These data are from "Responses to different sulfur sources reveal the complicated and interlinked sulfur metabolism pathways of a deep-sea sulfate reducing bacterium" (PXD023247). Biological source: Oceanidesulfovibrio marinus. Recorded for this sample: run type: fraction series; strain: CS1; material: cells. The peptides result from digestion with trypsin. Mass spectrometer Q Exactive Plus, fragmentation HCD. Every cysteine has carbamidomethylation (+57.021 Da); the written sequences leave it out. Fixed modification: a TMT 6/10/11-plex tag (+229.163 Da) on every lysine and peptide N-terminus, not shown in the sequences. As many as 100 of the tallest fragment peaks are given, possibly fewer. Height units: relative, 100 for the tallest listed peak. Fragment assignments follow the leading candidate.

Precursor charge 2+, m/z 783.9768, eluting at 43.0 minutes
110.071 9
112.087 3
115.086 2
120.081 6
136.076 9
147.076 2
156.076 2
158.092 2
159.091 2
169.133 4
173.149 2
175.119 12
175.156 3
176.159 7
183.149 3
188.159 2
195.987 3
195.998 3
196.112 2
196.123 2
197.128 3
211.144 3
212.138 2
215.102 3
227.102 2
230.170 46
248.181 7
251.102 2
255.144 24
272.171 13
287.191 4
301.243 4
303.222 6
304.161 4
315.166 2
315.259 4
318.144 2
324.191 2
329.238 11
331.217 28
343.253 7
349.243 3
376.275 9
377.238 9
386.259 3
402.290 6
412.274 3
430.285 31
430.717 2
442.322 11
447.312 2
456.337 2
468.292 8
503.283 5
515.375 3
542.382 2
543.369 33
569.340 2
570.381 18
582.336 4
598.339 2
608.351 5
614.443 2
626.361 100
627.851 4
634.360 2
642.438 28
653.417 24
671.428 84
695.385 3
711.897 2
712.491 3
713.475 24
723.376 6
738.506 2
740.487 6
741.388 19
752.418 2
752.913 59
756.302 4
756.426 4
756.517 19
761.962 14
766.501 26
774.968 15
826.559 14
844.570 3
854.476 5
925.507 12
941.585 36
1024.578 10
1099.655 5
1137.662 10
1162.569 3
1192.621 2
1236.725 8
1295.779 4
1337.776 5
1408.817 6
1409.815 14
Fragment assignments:
y1 175.119
y2 272.171
y4 468.292
y5 569.340
y6 626.361
y7 741.388
y8 854.476
y9 925.507
y10 1024.578
y11 1137.662
y12 1236.725
b1 331.217
b2 430.285
b3 543.369
b4 642.438
b5 713.475
b6 826.559
b7 941.585
b9 1099.655
b11 1295.779
y1-NH3 158.092
y2-NH3 255.144
y6-H2O 608.351
y7-H2O 723.376
b2-H2O 412.274
a1 303.222
a2 402.290
a3 515.375
a4 614.443
p-H2O^2 774.968
PV-CO internal 169.133
PV internal 197.128
imm R-NH3 112.087
tag ion 230.170
Proposed peptides:
1. TVLVALN(deam)GTPVPR 99%
Calculated monoisotopic mass: 1565.9344 Da
Mass error: +3.0 ppm
Intensity explained: 52%
Bonds covered: 11 of 12
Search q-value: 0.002
Taxon: Oceanidesulfovibrio marinus